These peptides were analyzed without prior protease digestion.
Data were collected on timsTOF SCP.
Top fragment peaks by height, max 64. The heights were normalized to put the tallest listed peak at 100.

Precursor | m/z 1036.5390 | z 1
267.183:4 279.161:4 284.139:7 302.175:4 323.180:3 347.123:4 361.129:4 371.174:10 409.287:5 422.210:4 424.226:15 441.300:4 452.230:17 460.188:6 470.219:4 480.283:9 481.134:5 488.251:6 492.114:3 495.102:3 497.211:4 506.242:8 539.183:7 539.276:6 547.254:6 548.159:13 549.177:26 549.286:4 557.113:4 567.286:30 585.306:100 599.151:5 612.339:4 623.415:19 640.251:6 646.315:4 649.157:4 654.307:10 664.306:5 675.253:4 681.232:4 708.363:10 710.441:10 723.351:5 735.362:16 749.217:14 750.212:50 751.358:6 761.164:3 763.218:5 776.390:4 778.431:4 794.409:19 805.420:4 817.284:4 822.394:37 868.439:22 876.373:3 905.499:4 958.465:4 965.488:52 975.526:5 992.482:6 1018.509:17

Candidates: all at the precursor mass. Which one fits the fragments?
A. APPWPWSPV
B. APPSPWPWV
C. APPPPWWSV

Option A: APPWPWSPV.

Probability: 99%
Assigned peaks: 585.306 (y5); 965.488 (y8); 822.394 (b7); 868.439 (y7); 794.409 (a7); 452.230 (b4); 1018.509 (precursor-H2O); 735.362 (b6); 654.307 (PWPWS internal); 371.174 (PWS internal); 284.139 (PW internal); 488.251 (y4); 751.358 (PPWPWS internal); 549.286 (b5); 470.219 (WPW internal); 302.175 (y3)